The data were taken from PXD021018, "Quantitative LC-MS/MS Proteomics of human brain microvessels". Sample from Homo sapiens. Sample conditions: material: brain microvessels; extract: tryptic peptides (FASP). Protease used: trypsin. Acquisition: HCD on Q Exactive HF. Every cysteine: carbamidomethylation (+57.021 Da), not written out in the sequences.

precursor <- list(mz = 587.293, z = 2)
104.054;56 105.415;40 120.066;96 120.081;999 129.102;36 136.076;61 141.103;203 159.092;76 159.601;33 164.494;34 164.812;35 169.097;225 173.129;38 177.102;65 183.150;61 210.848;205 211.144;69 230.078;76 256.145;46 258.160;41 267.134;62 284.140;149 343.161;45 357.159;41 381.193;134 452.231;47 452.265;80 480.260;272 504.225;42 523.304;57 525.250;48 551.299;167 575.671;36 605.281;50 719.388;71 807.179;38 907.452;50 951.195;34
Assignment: APPWVPAMGFT
Certainty: almost certain
Modified residues: none | Formula: C57H80N12O13S | Explained intensity: 73% | Backbone bonds with an ion: 6 of 10 | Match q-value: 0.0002 | Protein's organism: Homo sapiens | Specificity: one end was not made by the enzyme | Residues whose order the peaks leave open: A1-P2, P3-W4, P6-A7, M8-G9
What each peak is: 104.054 -> imm. M, 120.066 -> y1, 120.081 -> imm. F, 141.103 -> a2, 159.092 -> imm. W, 169.097 -> b2, 256.145 -> PW-CO internal, 267.134 -> y2, 284.140 -> PW internal, 357.159 -> PAMG internal, 381.193 -> PPW internal, 452.231 -> b4, 480.260 -> PPWV internal, 504.225 -> PAMGF internal, 523.304 -> a5, 551.299 -> b5, 605.281 -> y6-H2O, 719.388 -> b7, 907.452 -> b9